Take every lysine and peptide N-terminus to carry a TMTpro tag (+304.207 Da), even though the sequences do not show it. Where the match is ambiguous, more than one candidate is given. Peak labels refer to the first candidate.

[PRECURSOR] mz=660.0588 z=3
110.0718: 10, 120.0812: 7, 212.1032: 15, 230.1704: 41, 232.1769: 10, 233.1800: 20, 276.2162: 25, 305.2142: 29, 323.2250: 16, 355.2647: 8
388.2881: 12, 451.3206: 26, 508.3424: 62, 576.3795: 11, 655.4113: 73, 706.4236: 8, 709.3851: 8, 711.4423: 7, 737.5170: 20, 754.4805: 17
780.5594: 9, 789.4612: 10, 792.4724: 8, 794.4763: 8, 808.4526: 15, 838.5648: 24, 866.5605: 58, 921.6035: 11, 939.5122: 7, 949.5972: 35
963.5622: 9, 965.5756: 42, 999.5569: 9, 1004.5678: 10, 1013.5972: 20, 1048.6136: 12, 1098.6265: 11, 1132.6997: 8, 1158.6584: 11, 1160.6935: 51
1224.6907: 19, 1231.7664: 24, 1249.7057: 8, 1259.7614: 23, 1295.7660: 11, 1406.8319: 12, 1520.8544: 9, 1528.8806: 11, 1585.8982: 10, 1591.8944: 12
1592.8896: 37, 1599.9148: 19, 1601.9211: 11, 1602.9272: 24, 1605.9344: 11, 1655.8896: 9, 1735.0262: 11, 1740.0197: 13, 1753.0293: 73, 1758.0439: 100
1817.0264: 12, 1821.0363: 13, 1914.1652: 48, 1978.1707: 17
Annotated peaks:
y3	655.41
y2	508.34
b2	866.56
b5-CH4SO	1160.69
y6	965.58
b3-CH4SO	949.60
whole tag	305.21
y1	451.32
a2	838.56
b6-CH4SO	1259.76
b3	1013.60
b1	737.52
b5	1224.69
p	1978.17
y4	754.48
y7-CH4SO	1048.61
b7-CH4SO	1406.83
F immonium	120.08
Candidate peptides:
1. KEM[Oxidation]PNVFGK - confident
Modifications: oxidation on M3
Error: +0.3 ppm
Intensity explained: 41%
Species: Homo sapiens

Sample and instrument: Species of origin: Homo sapiens. The sample was digested using trypsin. Acquisition was done on Q Exactive HF-X. Peaks come from MaxQuant's processed lists, in which most multiply charged fragments are given as 1+.